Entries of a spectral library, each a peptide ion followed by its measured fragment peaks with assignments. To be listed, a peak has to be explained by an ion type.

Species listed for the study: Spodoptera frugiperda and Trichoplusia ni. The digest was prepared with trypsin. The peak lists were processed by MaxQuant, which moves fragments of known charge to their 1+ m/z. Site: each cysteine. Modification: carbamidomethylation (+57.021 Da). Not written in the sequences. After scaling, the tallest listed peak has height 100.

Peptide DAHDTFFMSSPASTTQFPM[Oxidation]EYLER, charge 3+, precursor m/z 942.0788
'110.071','22' = imm(H)
'120.081','48' = imm(F)
'136.076','12' = imm(Y)
'175.119','37' = y1+
'238.118','13' = int. SPA-H2O
'256.129','15' = int. SPA
'304.161','10' = y2+
'324.129','9' = b3+
'417.247','8' = y3+
'421.151','10' = b4-H2O+
'439.153','14' = b4+
'540.203','14' = b5+
'580.308','15' = y4+
'669.257','16' = b6-H2O+
'687.271','23' = b6+
'709.351','10' = y5+
'834.338','42' = b7+
'889.441','81' = y7-CH4SO+
'953.439','100' = y7+
'965.381','25' = b8+
'1036.514','41' = y8-CH4SO+
'1100.505','26' = y8+
'1121.433','22' = b10-H2O+
'1228.571','11' = y9+
'1265.619','13' = y10-CH4SO+
How sure: 99%

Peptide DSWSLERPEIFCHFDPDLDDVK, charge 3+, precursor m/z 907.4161
'110.072','93' = imm(H)
'120.081','75' = imm(F)
'129.102','65' = y1-H2O+
'130.086','58' = y1-NH3+
'133.043','15' = imm(C(cam))
'147.113','93' = y1+
'159.092','94' = imm(W)
'175.071','12' = a2+
'185.092','10' = int. DP-CO
'213.087','17' = int. DP
'228.171','10' = y2-H2O+
'246.181','72' = y2+
'298.098','11' = int. CH
'361.208','23' = y3+
'371.135','15' = b3-H2O+
'400.162','17' = int. HFD
'441.198','22' = int. DPDL
'476.238','14' = y4+
'556.223','47' = int. PDLDD
'589.321','26' = y5+
'801.399','100' = y7+
'874.409','19' = b7+
'916.427','19' = y8+
'1063.491','20' = y9+
'1100.494','22' = b9+
'1213.584','30' = b10+
'1332.663','12' = a11+
'1360.655','22' = b11+
'1492.692','18' = a12+
'1520.684','43' = b12+
'1657.740','19' = b13+
'1804.816','23' = b14+
'1901.822','12' = b15-H2O+
'1919.835','97' = b15+
'2131.917','29' = b17+
'2360.031','20' = b19+
'2475.053','52' = b20+
How sure: 99%